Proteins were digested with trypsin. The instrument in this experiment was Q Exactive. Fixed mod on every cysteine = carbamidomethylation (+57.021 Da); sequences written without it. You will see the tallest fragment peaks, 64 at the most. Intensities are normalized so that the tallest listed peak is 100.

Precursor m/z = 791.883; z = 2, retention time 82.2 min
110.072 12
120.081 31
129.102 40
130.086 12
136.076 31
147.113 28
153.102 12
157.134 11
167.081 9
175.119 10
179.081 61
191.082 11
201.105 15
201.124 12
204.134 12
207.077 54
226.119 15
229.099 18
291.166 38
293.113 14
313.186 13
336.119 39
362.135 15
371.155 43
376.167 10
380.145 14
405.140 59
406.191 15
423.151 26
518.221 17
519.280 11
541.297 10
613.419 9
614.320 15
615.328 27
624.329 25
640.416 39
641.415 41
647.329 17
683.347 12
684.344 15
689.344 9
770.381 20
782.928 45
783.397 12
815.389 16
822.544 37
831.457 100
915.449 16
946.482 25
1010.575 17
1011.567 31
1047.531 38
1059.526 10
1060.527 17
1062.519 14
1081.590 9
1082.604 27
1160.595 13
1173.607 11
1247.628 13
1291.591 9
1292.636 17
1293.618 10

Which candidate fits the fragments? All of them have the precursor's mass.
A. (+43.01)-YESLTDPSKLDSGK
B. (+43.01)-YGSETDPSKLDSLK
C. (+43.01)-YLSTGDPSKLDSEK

Answer: A
Count of matched b and y ions: 12 for A, 2 for B and 2 for C.

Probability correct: 90%
Annotated peaks:
m/z 129.10: y1-H2O
m/z 130.09: y1-NH3
m/z 136.08: immonium Y
m/z 147.11: y1
m/z 179.08: a1
m/z 201.12: internal SL
m/z 204.13: y2
m/z 207.08: b1
m/z 291.17: y3
m/z 313.19: internal PSK
m/z 336.12: b2
m/z 405.14: b3-H2O
m/z 406.19: y4
m/z 423.15: b3
m/z 518.22: b4-H2O
m/z 519.28: y5
m/z 541.30: internal PSKLD
m/z 615.33: y12-H2O²⁺
m/z 624.33: y12²⁺
m/z 831.46: y8
m/z 946.48: y9
m/z 1047.53: y10